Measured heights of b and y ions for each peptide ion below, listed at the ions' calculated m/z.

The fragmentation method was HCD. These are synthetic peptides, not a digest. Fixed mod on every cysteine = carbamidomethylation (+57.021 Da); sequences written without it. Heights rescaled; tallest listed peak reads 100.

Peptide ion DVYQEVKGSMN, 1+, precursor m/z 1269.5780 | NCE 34
#1 635.267 → 100 = b5
#2 536.250 → 79 = y5
#3 506.225 → 44 = b4
#4 378.166 → 25 = b3
#5 919.452 → 18 = b8
#6 734.336 → 15 = b6
#7 215.103 → 14 = b2
#8 1006.484 → 13 = b9
#9 1137.525 → 13 = b10
#10 764.361 → 7 = y7
#11 264.101 → 5 = y2

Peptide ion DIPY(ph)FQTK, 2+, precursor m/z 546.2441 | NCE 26
#1 432.189 → 100 = y6++
#2 863.370 → 26 = y6
#3 229.118 → 4 = b2
#4 766.317 → 2 = y5

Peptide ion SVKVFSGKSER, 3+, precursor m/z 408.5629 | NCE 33
#1 810.410 → 100 = y7
#2 663.342 → 73 = y6
#3 519.289 → 68 = y4
#4 391.194 → 65 = y3
#5 405.709 → 41 = y7++
#6 576.310 → 36 = y5
#7 909.479 → 35 = y8
#8 175.119 → 26 = y1
#9 455.243 → 26 = y8++
#10 332.175 → 19 = y6++
#11 187.108 → 13 = b2
#12 414.271 → 10 = b4
#13 288.659 → 7 = y5++
#14 304.162 → 6 = y2
#15 260.148 → 4 = y4++
#16 315.203 → 2 = b3
#17 561.340 → 2 = b5
#18 568.825 → 2 = y10++
#19 525.285 → 1 = b10++

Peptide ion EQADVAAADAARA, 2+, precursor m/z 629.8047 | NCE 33
#1 716.369 → 100 = y8
#2 645.331 → 62 = y7
#3 1001.501 → 45 = y11
#4 574.294 → 34 = y6
#5 815.437 → 31 = y9
#6 930.464 → 31 = y10
#7 388.230 → 30 = y4
#8 258.108 → 21 = b2
#9 503.257 → 16 = y5
#10 329.146 → 8 = b3
#11 317.193 → 6 = y3
#12 444.173 → 5 = b4
#13 246.156 → 3 = y2
#14 543.241 → 2 = b5
#15 685.315 → 2 = b7
#16 614.278 → 1 = b6

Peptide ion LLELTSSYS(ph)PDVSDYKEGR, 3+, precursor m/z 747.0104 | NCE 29
#1 227.175 → 100 = b2
#2 356.218 → 68 = b3
#3 854.400 → 52 = y7
#4 885.865 → 46 = y15++
#5 1165.548 → 39 = y10
#6 652.341 → 35 = y5
#7 835.341 → 31 = y14++
#8 942.407 → 25 = y16++
#9 953.469 → 25 = y8
#10 791.825 → 20 = y13++
#11 583.278 → 18 = y10++
#12 1006.928 → 18 = y17++
#13 767.368 → 17 = y6
#14 361.183 → 16 = y3
#15 232.140 → 15 = y2
#16 469.302 → 13 = b4
#17 489.278 → 13 = y4

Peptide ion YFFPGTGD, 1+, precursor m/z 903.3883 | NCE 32
#1 446.188 → 100 = y5
#2 593.257 → 21 = y6
#3 311.139 → 14 = b2
#4 292.114 → 9 = y3
#5 349.135 → 5 = y4
#6 191.066 → 3 = y2
#7 458.207 → 2 = b3

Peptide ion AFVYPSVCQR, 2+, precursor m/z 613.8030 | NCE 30
#1 746.361 → 100 = y6
#2 219.113 → 46 = b2
#3 318.181 → 34 = b3
#4 909.425 → 33 = y7
#5 373.684 → 28 = y6++
#6 1008.493 → 14 = y8
#7 649.309 → 9 = y5
#8 455.216 → 8 = y7++
#9 463.208 → 4 = y3
#10 175.119 → 3 = y1
#11 562.277 → 2 = y4

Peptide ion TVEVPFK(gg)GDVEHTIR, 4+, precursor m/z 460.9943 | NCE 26
#1 471.581 → 100 = y11+++
#2 706.868 → 63 = y11++
#3 201.123 → 36 = b2
#4 463.738 → 24 = y8++
#5 584.807 → 11 = y9++
#6 330.166 → 7 = b3
#7 504.604 → 7 = y12+++
#8 658.330 → 6 = b11++
#9 526.310 → 5 = y4
#10 547.618 → 5 = y13+++
#11 377.714 → 4 = y6++
#12 389.251 → 4 = y3
#13 390.207 → 4 = y9+++
#14 429.234 → 4 = b4
#15 263.658 → 3 = y4++
#16 655.352 → 3 = y5
#17 926.469 → 3 = y8
#18 175.119 → 2 = y1
#19 328.180 → 2 = y5++
#20 435.227 → 2 = y7++
#21 580.641 → 2 = y14+++
#22 754.421 → 2 = y6
#23 756.402 → 2 = y12++

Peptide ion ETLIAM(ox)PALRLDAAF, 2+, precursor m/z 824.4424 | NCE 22
#1 973.547 → 100 = y9
#2 1191.619 → 53 = y11
#3 741.903 → 51 = b14++
#4 344.182 → 41 = b3
#5 706.384 → 39 = b13++
#6 675.338 → 38 = b6
#7 457.266 → 31 = b4
#8 1120.582 → 29 = y10
#9 528.303 → 22 = b5
#10 692.373 → 21 = y6
#11 709.397 → 15 = y13++
#12 237.123 → 14 = y2
#13 652.855 → 13 = y12++
#14 670.866 → 13 = b12++
#15 1304.703 → 12 = y12
#16 308.160 → 9 = y3
#17 166.086 → 8 = y1
#18 956.512 → 7 = b9
#19 596.313 → 6 = y11++
#20 805.457 → 6 = y7
#21 231.098 → 5 = b2
#22 536.271 → 5 = y5
#23 560.795 → 4 = y10++
#24 1112.613 → 4 = b10
#25 1225.697 → 4 = b11
#26 1340.724 → 4 = b12
#27 1411.761 → 4 = b13
#28 423.187 → 3 = y4
#29 843.428 → 3 = b8
#30 556.810 → 2 = b10++
#31 613.352 → 2 = b11++
#32 876.494 → 2 = y8
#33 487.277 → 1 = y9++
#34 759.921 → 1 = y14++
#35 1417.787 → 1 = y13
#36 1482.798 → 1 = b14

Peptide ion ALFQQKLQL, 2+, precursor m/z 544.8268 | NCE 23
#1 452.766 → 100 = y7++
#2 904.525 → 54 = y7
#3 479.279 → 47 = b8++
#4 185.128 → 39 = b2
#5 829.493 → 39 = b7
#6 757.457 → 38 = y6
#7 629.398 → 35 = y5
#8 260.160 → 19 = y2
#9 332.197 → 15 = b3
#10 957.552 → 15 = b8
#11 501.340 → 14 = y4
#12 132.102 → 11 = y1
#13 588.314 → 10 = b5
#14 460.255 → 8 = b4
#15 509.308 → 8 = y8++
#16 716.409 → 8 = b6
#17 415.250 → 7 = b7++
#18 379.232 → 6 = y6++
#19 373.245 → 3 = y3
#20 358.708 → 2 = b6++

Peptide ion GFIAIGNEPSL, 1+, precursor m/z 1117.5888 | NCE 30
#1 316.187 → 100 = y3
#2 389.218 → 93 = b4
#3 318.181 → 71 = b3
#4 802.409 → 19 = b8
#5 219.134 → 16 = y2
#6 502.302 → 12 = b5
#7 729.378 → 11 = y7
#8 205.097 → 9 = b2
#9 445.229 → 9 = y4
#10 559.324 → 4 = b6
#11 616.294 → 4 = y6
#12 673.367 → 2 = b7
#13 800.415 → 2 = y8